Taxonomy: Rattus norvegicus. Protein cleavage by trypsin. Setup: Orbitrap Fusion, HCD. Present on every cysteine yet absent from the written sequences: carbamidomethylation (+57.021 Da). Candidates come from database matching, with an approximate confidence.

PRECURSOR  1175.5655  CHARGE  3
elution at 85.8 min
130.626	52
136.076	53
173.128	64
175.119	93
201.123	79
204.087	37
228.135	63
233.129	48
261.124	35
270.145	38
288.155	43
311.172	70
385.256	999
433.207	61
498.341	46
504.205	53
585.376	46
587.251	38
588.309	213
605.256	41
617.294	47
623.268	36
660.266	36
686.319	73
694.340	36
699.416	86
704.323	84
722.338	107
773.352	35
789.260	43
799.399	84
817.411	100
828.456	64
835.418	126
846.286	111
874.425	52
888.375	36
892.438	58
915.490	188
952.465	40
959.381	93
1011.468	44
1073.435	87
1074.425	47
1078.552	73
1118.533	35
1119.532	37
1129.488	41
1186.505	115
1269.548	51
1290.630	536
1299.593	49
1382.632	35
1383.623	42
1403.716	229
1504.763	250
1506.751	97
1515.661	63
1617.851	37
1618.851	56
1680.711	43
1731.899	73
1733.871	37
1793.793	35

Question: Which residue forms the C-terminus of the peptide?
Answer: R, arginine.

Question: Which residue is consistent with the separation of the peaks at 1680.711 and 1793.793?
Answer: The observed gap, 113.082, agrees with the residue mass of leucine or isoleucine (L/I), 113.084.

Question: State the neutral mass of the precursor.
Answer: First m/z − 1.00728, then × 3: 3523.675 Da.

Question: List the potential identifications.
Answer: TVSYN(+0.98)GVLGPECGTEDINLTLDPYSENSIPLR
Match probability: 98%

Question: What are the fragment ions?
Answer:
385.26,y3
1290.63,y11
1504.76,y13
1403.72,y12
588.31,y10²⁺
915.49,y8
835.42,b8
722.34,b7
817.41,b8-H2O
175.12,y1
699.42,y6
704.32,b7-H2O
201.12,b2
1731.90,y15
1078.55,y9
173.13,a2
828.46,y7
228.14,IN internal
433.21,b4-H2O
892.44,b9
1618.85,y14 iso1
136.08,imm(Y)
874.43,b9-H2O
233.13,PY-CO internal
498.34,y4
585.38,y5
288.16,b3
1680.71,b16
605.26,b6-H2O
270.15,b3-H2O
1617.85,y14
1119.53,b11 iso1
694.34,a7
623.27,b6
261.12,PY internal
1118.53,b11
1793.79,b17

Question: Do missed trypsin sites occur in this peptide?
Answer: Count: 0.